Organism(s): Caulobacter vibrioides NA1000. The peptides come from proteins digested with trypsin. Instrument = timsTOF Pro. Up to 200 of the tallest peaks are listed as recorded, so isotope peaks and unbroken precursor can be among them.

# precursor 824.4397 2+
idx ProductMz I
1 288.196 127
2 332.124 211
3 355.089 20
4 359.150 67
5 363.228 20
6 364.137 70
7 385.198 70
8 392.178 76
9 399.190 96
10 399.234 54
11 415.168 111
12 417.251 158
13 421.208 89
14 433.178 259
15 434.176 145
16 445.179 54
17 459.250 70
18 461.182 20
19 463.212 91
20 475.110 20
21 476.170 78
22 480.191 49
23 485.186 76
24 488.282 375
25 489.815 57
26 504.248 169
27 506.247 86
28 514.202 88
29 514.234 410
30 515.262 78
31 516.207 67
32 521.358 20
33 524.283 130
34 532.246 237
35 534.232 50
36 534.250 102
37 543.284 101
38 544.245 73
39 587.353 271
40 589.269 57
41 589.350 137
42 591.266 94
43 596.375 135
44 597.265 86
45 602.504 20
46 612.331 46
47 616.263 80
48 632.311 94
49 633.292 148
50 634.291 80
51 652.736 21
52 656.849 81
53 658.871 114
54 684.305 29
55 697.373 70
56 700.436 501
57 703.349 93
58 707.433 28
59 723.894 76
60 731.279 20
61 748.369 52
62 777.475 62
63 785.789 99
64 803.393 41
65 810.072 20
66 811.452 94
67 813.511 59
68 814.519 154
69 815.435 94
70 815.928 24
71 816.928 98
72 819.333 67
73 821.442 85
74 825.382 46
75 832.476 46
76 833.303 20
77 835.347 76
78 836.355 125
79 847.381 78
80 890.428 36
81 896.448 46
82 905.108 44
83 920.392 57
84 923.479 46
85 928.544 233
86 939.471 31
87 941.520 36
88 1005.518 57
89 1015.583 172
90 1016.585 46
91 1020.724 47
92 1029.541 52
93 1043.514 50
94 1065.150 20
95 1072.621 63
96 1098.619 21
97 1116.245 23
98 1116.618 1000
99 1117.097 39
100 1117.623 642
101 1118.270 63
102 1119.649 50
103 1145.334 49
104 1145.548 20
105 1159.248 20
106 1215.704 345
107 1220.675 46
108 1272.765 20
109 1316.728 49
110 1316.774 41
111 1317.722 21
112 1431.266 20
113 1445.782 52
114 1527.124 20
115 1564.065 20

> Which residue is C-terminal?
That is arginine (R).

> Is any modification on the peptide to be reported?
Negative.

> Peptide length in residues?
It contains 15 residues.

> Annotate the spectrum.
b3 332.124, y3-H2O 399.234, b4-H2O 415.168, y3 417.251, b4 433.178, y4 488.282, a5 504.248, b5-H2O 514.234, b5 532.246, y5 587.353, b6 633.292, b6 isotope 634.291, y12++ 658.871, y6 700.436, y7 813.511, precursor-H2O++ 815.435, b8 835.347, y8 928.544, y9 1015.583, y9 isotope 1016.585, b10-H2O 1043.514, y10-H2O 1098.619, y10 1116.618, y10 isotope 1117.623, y11 1215.704, y12 1316.728, y12 isotope 1317.722, y13 1445.782

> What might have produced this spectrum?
{"AMETVTSDLLVAELR": "near certain, 99%"}

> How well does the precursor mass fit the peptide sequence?
The error is +6.0 ppm relative to the theoretical m/z of 824.4347.